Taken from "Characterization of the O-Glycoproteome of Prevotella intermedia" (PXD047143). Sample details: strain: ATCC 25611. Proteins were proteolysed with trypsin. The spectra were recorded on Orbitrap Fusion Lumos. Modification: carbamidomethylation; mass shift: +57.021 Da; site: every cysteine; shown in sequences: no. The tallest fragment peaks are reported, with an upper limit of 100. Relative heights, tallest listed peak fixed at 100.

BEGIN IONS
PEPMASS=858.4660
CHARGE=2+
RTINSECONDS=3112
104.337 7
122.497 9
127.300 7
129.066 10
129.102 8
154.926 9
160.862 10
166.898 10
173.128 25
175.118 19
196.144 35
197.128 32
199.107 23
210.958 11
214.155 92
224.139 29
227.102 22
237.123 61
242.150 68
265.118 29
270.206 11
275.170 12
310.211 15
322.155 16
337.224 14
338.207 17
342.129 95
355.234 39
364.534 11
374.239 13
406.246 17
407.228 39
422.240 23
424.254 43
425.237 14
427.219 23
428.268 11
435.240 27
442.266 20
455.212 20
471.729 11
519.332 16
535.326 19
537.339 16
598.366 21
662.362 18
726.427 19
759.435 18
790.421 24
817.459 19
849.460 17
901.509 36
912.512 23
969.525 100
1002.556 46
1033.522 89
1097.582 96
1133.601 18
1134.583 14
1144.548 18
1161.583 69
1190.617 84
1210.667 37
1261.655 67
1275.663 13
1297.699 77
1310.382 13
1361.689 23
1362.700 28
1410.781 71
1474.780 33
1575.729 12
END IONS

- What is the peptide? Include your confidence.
  QILSIQGWQNLIM[+15.9949]R
Confidence: very high
Other candidates: none close

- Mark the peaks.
  175.118: y(1)+ | 322.155: y(2)+ | 435.240: y(3)+ | 662.362: y(5)+ | 790.421: y(6)+ | 1033.522: y(8)+ | 1161.583: y(9)+ | 1361.689: y(11)+ | 1474.780: y(12)+ | 242.150: b(2)+ | 355.234: b(3)+ | 442.266: b(4)+ | 598.366: y(5)-CH4SO+ | 726.427: y(6)-CH4SO+ | 969.525: y(8)-CH4SO+ | 1097.582: y(9)-CH4SO+ | 1144.548: y(9)-NH3+ | 1210.667: y(10)-CH4SO+ | 1297.699: y(11)-CH4SO+ | 1410.781: y(12)-CH4SO+ | 224.139: b(2)-H2O+ | 337.224: b(3)-H2O+ | 338.207: b(3)-NH3+ | 424.254: b(4)-H2O+ | 425.237: b(4)-NH3+ | 537.339: b(5)-H2O+ | 214.155: a(2)+ | 849.460: precursor-H2O++ | 1362.700: y(11)+ isotope

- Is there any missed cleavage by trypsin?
  No missed sites.

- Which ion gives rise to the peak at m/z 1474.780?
  The peak at m/z 1474.780 is y(12)+: the last 12 residues (LSIQGWQNLIMR), charge 1+.